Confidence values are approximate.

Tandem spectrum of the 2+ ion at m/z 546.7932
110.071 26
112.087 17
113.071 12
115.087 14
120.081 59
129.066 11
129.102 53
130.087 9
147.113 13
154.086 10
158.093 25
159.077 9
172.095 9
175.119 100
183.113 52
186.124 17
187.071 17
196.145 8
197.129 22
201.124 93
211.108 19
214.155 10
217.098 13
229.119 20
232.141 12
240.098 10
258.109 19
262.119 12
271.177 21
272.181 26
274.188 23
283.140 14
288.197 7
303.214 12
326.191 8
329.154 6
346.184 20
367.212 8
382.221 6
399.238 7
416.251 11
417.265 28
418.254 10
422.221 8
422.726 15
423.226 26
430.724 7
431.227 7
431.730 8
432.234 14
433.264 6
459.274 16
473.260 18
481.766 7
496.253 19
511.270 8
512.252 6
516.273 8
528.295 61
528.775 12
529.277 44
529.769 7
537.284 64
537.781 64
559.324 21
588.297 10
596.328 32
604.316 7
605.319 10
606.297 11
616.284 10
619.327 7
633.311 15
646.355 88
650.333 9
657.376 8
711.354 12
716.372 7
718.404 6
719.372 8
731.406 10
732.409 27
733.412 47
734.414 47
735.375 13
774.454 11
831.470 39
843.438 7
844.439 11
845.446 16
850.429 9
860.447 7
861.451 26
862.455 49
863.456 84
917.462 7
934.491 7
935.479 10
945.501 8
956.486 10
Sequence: FNGKSGVEVR - firm, 99%
Molecular formula: C47H77N15O15
Error: -0.5 ppm
Explained intensity: 20%
Source protein: Laminin subunit alpha-3 (LAMA3, Q16787)
Neutral mass: 1091.572 Da
Explained peaks:
175.119  y1
274.188  y2
559.324  y5
646.355  y6
774.454  y7
831.470  y8
473.260  y9^2
262.119  b2
158.093  y1-NH3
112.087  Imm-R-NH3
120.081  Imm-F

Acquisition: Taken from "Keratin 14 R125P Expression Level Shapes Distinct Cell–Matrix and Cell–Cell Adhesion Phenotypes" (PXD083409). The biological source of the sample is Homo sapiens. Experimental condition: material: integrin adhesion complexes from keratinocytes; time: 72 h culture; extract: DTBP-crosslinked integrin adhesion complex isolation, in-gel trypsin digestion. The sample was digested using trypsin. Recorded on Q Exactive HF.